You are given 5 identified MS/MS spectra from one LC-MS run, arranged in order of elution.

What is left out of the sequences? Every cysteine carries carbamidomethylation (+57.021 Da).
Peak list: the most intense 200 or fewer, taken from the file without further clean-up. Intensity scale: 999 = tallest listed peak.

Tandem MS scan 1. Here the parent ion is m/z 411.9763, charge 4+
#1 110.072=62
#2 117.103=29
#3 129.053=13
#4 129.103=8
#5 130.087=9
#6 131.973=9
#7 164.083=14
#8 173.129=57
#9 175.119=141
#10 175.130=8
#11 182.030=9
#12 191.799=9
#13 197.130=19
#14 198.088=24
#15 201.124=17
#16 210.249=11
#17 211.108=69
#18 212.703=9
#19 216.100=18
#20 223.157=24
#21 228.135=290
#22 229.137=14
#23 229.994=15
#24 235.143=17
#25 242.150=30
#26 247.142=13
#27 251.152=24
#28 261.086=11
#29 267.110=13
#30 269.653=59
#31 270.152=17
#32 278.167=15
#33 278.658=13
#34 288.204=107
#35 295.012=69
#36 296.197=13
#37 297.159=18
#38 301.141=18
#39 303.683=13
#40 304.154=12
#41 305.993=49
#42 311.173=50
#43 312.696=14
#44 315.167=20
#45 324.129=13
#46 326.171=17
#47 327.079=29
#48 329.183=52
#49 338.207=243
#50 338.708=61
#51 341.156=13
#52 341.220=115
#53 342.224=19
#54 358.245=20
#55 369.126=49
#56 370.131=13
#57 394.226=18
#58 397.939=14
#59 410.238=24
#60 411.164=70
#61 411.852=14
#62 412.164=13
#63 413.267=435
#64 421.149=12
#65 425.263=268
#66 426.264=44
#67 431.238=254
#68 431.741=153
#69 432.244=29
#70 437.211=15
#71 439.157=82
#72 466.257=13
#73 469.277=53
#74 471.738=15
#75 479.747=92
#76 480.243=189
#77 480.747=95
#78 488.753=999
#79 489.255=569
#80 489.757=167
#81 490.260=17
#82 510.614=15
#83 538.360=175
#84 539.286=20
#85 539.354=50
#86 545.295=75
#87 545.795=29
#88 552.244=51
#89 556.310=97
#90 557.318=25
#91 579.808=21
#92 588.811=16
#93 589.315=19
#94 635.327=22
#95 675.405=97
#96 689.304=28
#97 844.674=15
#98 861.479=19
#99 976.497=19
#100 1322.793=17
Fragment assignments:
y1 +R: 175.119
y2 +I: 288.204
y3 +H: 425.263
y5 +HL: 675.405
y5²⁺: 338.207
y7²⁺ +GE: 431.238
y8 +N[+0.9840]: 976.497
y8²⁺: 488.753
y8³⁺: 326.171
y9²⁺ +L: 545.295
y10²⁺ +S: 588.811
b2 +VQ: 228.135
b3 +I: 341.220
b4 +Q: 469.277
b5 +S: 556.310
y8-H2O²⁺: 479.747
y8-NH3²⁺: 480.243
y10-H2O²⁺: 579.808
b2-NH3: 211.108
b5-NH3: 539.286
SL-CO internal: 173.129
QS-H2O internal: 198.088
SL internal: 201.124
QS internal: 216.100
HL-CO internal: 223.157
QI internal: 242.150
HL internal: 251.152
EH internal: 267.110
IQS-H2O internal: 311.173
GEH internal: 324.129
IQS internal: 329.183
N[+0.9840]GEH internal: 439.157
immonium H: 110.072
b2 M+1: 229.137
y5²⁺ M+1: 338.708
b3 M+1: 342.224
y3 M+1: 426.264
y7²⁺ M+1: 431.741
y7²⁺ M+2: 432.244
y8-NH3²⁺ M+1: 480.747
y8²⁺ M+1: 489.255
y8²⁺ M+2: 489.757
y8²⁺ M+3: 490.260
y9²⁺ M+1: 545.795
b5 M+1: 557.318
y10²⁺ M+1: 589.315
Ranked matches:
  VQIQSLN[+0.9840]GEHLHIR | high
Elemental formula: C71H117N23O22
Mass error: +1.1 ppm
Bond coverage: 10 of 13

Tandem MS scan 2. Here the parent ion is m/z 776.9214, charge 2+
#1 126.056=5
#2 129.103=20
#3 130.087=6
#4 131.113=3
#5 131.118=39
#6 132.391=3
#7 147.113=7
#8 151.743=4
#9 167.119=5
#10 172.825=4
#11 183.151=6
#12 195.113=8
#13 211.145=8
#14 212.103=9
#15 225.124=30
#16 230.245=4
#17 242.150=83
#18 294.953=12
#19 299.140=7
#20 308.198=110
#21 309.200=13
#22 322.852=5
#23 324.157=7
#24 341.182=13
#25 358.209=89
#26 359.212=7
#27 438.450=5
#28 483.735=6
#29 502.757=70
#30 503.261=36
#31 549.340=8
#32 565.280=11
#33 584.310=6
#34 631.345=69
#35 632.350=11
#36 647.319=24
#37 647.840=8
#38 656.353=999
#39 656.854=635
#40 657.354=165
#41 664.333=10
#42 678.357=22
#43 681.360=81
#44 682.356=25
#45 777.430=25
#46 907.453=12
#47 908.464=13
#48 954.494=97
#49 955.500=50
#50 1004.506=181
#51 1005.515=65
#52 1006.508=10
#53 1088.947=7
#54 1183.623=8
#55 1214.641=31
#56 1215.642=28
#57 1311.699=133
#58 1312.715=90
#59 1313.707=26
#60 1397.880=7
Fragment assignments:
y1 +K: 147.113
y3 +PN: 358.209
y5 +PE: 584.310
y6 +P: 681.360
y8 +PE: 907.453
y9 +P: 1004.506
y9²⁺: 502.757
y11 +PL: 1214.641
y12 +P: 1311.699
y12²⁺: 656.353
b2 +LQ: 242.150
b5 +PPL: 549.340
y1-H2O: 129.103
y1-NH3: 130.087
y3-NH3: 341.182
y6-NH3: 664.333
y12-NH3²⁺: 647.840
b2-NH3: 225.124
PP-CO internal: 167.119
PL-CO internal: 183.151
PP internal: 195.113
PL internal: 211.145
PN internal: 212.103
PPL internal: 308.198
PPE internal: 324.157
PPLPPE internal: 631.345
PPL internal M+1: 309.200
y3 M+1: 359.212
y9²⁺ M+1: 503.261
PPLPPE internal M+1: 632.350
y12²⁺ M+1: 656.854
y12²⁺ M+2: 657.354
y8 M+1: 908.464
y9 M+1: 1005.515
y11 M+1: 1215.642
Ranked matches:
  LQPPLPPEPPEPNK | fairly high
Elemental formula: C72H113N17O21
Mass error: -0.9 ppm
Bond coverage: 8 of 13

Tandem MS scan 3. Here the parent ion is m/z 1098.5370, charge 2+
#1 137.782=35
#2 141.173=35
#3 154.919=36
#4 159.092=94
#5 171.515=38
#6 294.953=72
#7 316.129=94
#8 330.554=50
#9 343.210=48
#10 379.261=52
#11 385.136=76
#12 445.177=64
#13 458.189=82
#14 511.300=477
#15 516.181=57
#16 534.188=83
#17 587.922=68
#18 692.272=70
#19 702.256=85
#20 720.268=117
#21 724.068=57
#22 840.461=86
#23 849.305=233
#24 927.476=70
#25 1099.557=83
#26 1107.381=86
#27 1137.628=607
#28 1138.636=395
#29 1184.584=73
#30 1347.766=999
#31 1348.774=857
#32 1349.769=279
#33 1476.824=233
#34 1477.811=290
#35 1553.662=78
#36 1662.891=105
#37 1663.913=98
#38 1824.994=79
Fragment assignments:
y3 +PAR: 343.210
y5 +PA: 511.300
y8 +SLE: 840.461
y11 +PLS: 1137.628
y13 +PL: 1347.766
y15 +WE: 1662.891
b5: 534.188
b6 +W: 720.268
b7 +E: 849.305
b4-H2O: 385.136
b5-H2O: 516.181
b6-H2O: 702.256
a6: 692.272
WE internal: 316.129
immonium W: 159.092
y11 M+1: 1138.636
y13 M+1: 1348.774
y13 M+2: 1349.769
Ranked matches:
  EESGMWEPLPLSSLEPAPAR | fairly high
Elemental formula: C97H150N24O32S
Mass error: +1.2 ppm
Bond coverage: 7 of 19

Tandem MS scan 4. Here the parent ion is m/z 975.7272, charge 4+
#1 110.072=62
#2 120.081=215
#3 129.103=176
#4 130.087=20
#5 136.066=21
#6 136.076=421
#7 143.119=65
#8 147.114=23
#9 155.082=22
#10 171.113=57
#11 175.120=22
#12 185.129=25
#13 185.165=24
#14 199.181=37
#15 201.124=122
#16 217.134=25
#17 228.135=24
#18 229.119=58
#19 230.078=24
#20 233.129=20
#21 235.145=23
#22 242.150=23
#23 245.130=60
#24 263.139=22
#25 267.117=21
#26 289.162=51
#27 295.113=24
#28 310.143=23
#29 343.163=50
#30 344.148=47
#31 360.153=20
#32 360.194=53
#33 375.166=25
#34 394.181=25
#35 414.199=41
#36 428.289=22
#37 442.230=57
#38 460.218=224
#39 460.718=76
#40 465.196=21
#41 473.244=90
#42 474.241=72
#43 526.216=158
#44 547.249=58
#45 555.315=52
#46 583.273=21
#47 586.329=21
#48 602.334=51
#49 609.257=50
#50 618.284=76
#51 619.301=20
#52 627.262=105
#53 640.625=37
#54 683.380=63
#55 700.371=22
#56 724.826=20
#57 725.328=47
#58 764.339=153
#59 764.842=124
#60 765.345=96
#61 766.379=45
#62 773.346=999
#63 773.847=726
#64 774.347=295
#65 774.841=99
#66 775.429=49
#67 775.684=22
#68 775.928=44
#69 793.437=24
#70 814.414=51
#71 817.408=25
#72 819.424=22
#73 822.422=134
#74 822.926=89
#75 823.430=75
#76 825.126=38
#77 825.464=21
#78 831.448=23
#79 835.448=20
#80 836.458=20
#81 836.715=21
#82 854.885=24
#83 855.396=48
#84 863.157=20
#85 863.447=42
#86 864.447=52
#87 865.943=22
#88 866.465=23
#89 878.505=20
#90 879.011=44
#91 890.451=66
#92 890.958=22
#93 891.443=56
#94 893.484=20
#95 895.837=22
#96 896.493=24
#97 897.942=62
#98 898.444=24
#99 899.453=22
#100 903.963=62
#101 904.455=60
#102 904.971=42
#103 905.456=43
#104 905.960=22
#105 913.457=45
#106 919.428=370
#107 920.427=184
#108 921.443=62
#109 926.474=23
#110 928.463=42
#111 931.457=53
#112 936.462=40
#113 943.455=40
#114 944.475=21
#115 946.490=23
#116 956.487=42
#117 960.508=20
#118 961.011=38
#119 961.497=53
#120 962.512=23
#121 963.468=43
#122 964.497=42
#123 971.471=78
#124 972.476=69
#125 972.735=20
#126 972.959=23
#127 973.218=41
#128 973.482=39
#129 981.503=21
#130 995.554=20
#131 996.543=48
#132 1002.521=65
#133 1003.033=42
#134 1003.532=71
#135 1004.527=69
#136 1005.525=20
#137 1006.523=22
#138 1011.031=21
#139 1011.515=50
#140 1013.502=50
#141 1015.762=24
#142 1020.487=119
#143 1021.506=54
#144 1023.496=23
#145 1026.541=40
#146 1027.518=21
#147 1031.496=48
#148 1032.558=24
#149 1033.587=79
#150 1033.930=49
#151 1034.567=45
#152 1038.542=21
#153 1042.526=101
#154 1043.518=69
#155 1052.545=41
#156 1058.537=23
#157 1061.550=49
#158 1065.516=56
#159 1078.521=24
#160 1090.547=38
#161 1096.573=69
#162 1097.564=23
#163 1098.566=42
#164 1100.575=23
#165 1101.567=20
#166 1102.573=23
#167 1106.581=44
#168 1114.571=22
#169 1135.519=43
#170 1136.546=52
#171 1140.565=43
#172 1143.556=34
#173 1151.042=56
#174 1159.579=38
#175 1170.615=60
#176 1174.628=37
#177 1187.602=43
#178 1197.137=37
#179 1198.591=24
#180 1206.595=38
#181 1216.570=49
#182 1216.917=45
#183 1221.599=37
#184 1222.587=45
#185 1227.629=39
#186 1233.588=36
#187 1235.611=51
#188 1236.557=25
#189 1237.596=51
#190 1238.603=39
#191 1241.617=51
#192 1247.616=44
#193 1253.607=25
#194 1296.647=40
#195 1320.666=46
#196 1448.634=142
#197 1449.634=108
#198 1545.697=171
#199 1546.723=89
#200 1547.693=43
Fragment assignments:
y1 +R: 175.120
y2 +N: 289.162
y4 +EE: 547.249
y5 +A: 618.284
y8 +PGF: 919.428
y8²⁺: 460.218
y9 +T: 1020.487
y11 +TD: 1236.557
y13 +PD: 1448.634
y13²⁺: 724.826
y14 +P: 1545.697
y14²⁺: 773.346
y15²⁺ +Y: 854.885
b2 +GL: 171.113
b3 +A: 242.150
b5 +EA: 442.230
b6 +L: 555.315
b7 +Q: 683.380
b8 +M: 814.414
b9 +E: 943.455
b10 +V: 1042.526
b11 +K: 1170.615
b15²⁺: 822.422
b16²⁺ +Y: 903.963
b17²⁺ +I: 960.508
b18²⁺ +T: 1011.031
y14-H2O²⁺: 764.339
b18-NH3²⁺: 1002.521
a2: 143.119
PG internal: 155.082
LA internal: 185.129
TV internal: 201.124
EV internal: 229.119
VY-CO internal: 235.145
VY internal: 263.139
PPD internal: 310.143
PYN internal: 375.166
PPDTD internal: 526.216
PPDTDT internal: 627.262
immonium F: 120.081
immonium Y: 136.076
y8²⁺ M+1: 460.718
y13²⁺ M+1: 725.328
y14-H2O²⁺ M+1: 764.842
y14-H2O²⁺ M+2: 765.345
y14²⁺ M+1: 773.847
y14²⁺ M+2: 774.347
y14²⁺ M+3: 774.841
b15²⁺ M+1: 822.926
b15²⁺ M+2: 823.430
y8 M+1: 920.427
b17²⁺ M+1: 961.011
y13 M+1: 1449.634
Ranked matches:
  GLAEALQMEVKPYNVYITVAYPPDTDTPGFAEENR via the M+1 peak | fairly high
Elemental formula: C175H264N42O57S
Bond coverage: 23 of 34

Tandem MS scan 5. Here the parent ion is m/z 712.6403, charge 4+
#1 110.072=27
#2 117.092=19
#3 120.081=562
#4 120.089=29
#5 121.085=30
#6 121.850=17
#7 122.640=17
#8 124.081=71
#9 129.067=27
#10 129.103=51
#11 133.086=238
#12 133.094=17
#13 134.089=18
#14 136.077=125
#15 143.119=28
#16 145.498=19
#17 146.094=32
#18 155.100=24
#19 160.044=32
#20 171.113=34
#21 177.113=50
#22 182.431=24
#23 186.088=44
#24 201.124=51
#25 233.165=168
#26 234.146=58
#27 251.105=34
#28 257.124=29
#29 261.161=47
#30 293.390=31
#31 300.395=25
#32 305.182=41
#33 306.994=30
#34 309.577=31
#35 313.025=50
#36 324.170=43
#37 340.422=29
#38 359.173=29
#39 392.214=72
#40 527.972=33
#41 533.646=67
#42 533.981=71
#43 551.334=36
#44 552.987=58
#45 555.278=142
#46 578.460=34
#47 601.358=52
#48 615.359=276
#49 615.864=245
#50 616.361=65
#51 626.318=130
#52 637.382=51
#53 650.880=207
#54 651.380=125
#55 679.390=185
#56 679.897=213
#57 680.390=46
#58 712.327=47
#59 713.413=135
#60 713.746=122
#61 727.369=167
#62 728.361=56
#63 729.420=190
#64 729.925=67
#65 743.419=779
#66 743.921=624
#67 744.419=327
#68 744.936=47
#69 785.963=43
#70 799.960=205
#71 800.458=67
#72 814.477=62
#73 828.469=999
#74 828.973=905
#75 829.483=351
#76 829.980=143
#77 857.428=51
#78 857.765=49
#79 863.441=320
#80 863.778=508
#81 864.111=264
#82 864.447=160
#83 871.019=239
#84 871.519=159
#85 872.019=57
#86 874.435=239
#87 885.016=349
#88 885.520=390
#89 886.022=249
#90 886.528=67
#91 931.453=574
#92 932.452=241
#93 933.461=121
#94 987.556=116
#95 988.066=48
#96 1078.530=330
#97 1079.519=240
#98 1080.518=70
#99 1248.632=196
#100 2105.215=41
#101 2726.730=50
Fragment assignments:
y2 +SK: 234.146
y3 +A: 305.182
y4 +S: 392.214
y5 +Y: 555.278
y6 +A: 626.318
y7 +T: 727.369
y8 +F: 874.435
y9 +G: 931.453
y10 +F: 1078.530
y12 +GL: 1248.632
b10²⁺: 551.334
b11²⁺ +Q: 615.359
b12²⁺ +A: 650.880
b13²⁺ +G: 679.390
b14²⁺ +Q: 743.419
b15²⁺ +L: 799.960
b15³⁺: 533.646
b16²⁺ +G: 828.469
b17²⁺ +L: 885.016
y1-H2O: 129.103
AG internal: 129.067
LG-CO internal: 143.119
LG internal: 171.113
GQ internal: 186.088
LF-CO internal: 233.165
YS internal: 251.105
QAG internal: 257.124
LF internal: 261.161
immonium F: 120.081
immonium Y: 136.077
immonium F M+1: 121.085
b15³⁺ M+1: 533.981
b11²⁺ M+1: 615.864
b11²⁺ M+2: 616.361
b12²⁺ M+1: 651.380
b13²⁺ M+1: 679.897
b14²⁺ M+1: 743.921
b14²⁺ M+2: 744.419
b15²⁺ M+1: 800.458
b16²⁺ M+1: 828.973
b17²⁺ M+1: 885.520
b17²⁺ M+2: 886.022
b17²⁺ M+3: 886.528
y9 M+1: 932.452
y9 M+2: 933.461
Ranked matches:
  RVGRIVFVSSQAGQLGLFGFTAYSASK via the M+1 peak | fairly high
Elemental formula: C130H204N36O36
Bond coverage: 16 of 26

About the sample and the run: Material from Homo sapiens was analysed. Proteins were proteolysed with trypsin. Fragmentation was carried out by HCD.